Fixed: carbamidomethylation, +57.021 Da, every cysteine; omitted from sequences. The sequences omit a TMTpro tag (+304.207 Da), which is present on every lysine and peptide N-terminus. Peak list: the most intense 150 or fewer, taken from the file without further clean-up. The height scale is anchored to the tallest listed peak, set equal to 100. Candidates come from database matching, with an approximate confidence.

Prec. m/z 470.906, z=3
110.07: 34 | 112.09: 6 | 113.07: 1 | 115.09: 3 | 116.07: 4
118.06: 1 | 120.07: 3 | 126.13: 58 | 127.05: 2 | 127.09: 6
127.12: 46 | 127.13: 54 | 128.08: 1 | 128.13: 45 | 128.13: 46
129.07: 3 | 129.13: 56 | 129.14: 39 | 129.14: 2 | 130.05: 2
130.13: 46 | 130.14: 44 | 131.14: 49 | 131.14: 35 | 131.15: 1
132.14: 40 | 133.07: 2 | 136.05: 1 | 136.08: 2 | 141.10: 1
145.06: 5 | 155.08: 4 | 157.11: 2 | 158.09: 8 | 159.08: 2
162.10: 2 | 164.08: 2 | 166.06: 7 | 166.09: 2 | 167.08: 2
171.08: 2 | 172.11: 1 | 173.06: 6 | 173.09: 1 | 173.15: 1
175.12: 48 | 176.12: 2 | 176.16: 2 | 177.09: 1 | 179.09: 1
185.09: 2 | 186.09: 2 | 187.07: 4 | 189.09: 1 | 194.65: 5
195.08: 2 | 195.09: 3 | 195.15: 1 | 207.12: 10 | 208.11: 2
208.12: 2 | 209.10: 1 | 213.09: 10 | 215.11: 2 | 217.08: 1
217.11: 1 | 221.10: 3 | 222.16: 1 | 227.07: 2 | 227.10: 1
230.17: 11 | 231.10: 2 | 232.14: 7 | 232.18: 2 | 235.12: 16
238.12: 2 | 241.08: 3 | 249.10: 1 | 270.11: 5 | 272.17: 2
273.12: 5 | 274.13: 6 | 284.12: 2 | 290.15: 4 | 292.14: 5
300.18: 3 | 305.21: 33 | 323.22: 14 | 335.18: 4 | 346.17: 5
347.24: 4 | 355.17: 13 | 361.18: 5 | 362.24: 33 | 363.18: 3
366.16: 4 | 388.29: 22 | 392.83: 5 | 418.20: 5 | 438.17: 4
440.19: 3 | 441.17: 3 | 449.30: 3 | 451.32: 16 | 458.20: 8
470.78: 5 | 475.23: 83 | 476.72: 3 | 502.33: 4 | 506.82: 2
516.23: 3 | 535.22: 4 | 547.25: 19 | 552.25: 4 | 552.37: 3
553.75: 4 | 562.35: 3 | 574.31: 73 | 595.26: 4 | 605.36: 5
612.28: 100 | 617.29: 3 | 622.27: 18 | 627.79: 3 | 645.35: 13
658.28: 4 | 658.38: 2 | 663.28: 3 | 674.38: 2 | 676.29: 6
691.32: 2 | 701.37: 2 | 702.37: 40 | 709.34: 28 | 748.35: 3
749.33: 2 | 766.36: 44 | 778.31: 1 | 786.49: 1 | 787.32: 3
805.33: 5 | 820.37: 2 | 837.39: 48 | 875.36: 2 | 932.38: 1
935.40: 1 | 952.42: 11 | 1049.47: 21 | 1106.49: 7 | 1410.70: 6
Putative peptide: PGEGGPHGQDR, 0.60; else PGEGPGHGQDR, 0.10
The order of two neighbouring residues is in doubt.
Measured neutral mass: 1409.696 Da
Ions assigned (first sequence):
612.28  y5
475.23  y4
126.13  tag reporter
129.13  tag reporter
127.13  tag reporter
131.14  tag reporter
175.12  y1
127.12  tag reporter
128.13  tag reporter
130.13  tag reporter
128.13  tag reporter
766.36  y7
130.14  tag reporter
702.37  b5
132.14  tag reporter
129.14  tag reporter
131.14  tag reporter
110.07  imm H
305.21  intact tag
709.34  y6
235.12  internal PH
355.17  y6^2
645.35  b4
952.42  y9
207.12  internal PH-CO
158.09  y1-NH3
458.20  y4-NH3
1410.70  precursor
127.09  internal GP-CO
112.09  imm R-NH3
273.12  y2-NH3
418.20  y3
346.17  y6-H2O^2
292.14  internal GPH
595.26  y5-NH3
155.08  internal GP
535.22  internal PHGQD
438.17  internal HGQD
290.15  y2
187.07  internal GE
195.09  internal HG
748.35  y7-H2O
476.72  y9^2
186.09  internal GQ
749.33  y7-NH3
159.08  internal GE-CO
674.38  a5
129.14  tag reporter
157.11  y1-H2O
176.12  y1 M+1
238.12  y4^2
691.32  y6-H2O
131.15  tag reporter
935.40  y9-NH3

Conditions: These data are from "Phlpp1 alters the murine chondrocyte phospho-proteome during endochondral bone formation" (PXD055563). The biological source of the sample is Mus musculus. Sample details: material: chondrocytes; extract: total protein (unenriched); fraction: 10. Digestion was done with trypsin. Spectrometer: Orbitrap Fusion Lumos.